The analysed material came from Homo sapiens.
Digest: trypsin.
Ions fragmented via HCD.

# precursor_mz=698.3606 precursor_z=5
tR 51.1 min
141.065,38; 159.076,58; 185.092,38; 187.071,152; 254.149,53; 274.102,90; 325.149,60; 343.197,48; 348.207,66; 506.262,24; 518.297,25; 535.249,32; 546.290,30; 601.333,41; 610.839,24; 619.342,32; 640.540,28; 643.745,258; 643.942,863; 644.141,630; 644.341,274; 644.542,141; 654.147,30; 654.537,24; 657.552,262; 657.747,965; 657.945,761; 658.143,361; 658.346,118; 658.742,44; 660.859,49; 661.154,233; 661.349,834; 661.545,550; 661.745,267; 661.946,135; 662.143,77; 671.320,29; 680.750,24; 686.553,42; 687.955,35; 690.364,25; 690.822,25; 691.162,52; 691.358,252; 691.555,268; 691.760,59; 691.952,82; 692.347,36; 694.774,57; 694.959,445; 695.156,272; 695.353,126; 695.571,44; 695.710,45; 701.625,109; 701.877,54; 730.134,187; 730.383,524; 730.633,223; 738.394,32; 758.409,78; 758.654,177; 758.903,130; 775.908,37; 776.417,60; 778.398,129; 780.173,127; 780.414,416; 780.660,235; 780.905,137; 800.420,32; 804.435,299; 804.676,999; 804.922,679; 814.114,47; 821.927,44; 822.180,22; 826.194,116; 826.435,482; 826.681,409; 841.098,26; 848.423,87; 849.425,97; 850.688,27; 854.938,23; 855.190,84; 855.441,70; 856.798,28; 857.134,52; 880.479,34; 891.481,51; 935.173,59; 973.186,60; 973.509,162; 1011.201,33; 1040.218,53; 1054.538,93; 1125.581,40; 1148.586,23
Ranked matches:
  ADSPSIDYAELLQHFEKVQNKHLEVRHQR, 0.90
Modifications: none; Chemical formula: C153H239N47O47; Calculated monoisotopic mass: 3486.7756 Da; Precursor error: -2.6 ppm; Organism: Homo sapiens
Peak identities:
348.207  y(5)++
695.710  y(16)+++
738.394  y(17)+++
856.798  y(20)+++
880.479  y(21)+++
973.186  y(23)+++
643.745  y(26)^5
187.071  b(2)+
274.102  b(3)+
159.076  a(2)+
694.959  precursor-NH3^5
643.942  y(26)^5 isotope
644.141  y(26)^5 2nd isotope
644.341  y(26)^5 3rd isotope
695.156  precursor-NH3^5 isotope
695.353  precursor-NH3^5 2nd isotope
857.134  y(20)+++ isotope